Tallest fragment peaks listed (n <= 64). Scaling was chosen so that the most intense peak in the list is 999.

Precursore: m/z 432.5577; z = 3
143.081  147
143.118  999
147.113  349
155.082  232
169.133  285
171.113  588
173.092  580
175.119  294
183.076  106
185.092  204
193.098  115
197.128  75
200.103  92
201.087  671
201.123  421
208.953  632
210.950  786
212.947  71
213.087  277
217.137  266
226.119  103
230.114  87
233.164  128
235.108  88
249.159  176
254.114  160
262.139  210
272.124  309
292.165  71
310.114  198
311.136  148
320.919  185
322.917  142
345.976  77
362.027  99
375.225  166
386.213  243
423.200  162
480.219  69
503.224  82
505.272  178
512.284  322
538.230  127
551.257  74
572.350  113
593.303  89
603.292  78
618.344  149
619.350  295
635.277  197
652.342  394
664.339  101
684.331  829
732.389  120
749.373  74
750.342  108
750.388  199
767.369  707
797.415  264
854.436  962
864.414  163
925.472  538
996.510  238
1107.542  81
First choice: VAEAAGLGDHIDK
Est. probability: 0.99
Modifications: none
Source protein: Nascent polypeptide-associated complex subunit alpha (icd-2, Q86S66)
Protein's organism: Caenorhabditis elegans
Precursor neutral mass: 1294.651 Da
What each peak is: 143.118: a2, 147.113: y1, 171.113: b2, 200.103: int(AAG), 254.114: int(AEA-H2O), 262.139: y2, 272.124: int(AEA), 310.114: int(GDH), 375.225: y3, 423.200: int(LGDH), 512.284: y4, 684.331: y6, 797.415: y7, 854.436: y8, 925.472: y9, 996.510: y10, 1107.542: y11-H2O

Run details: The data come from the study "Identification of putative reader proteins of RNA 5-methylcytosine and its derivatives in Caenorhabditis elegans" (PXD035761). The biological source of the sample is Caenorhabditis elegans. Experimental condition: material: whole worm lysate, RNA bait pulldown; time: gravid adult; medium: NGM plates with E. coli HB101. The digest was prepared with trypsin. Acquired on Q Exactive. Peaks come from MaxQuant's processed lists, in which most multiply charged fragments are given as 1+.